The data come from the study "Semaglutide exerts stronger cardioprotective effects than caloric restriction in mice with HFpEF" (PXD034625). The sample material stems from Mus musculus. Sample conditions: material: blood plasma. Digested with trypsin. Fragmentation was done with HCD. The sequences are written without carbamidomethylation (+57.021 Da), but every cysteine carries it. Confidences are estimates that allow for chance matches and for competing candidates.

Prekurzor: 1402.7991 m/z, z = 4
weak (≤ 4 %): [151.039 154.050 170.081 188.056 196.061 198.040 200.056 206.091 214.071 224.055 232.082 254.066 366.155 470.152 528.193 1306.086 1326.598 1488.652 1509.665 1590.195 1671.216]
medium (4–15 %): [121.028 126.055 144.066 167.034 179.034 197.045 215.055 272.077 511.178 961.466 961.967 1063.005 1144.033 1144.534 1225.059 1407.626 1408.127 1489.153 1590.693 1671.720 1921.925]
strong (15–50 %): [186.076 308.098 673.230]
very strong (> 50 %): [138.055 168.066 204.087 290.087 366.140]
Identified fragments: nothing assigned
Peptide: no confident match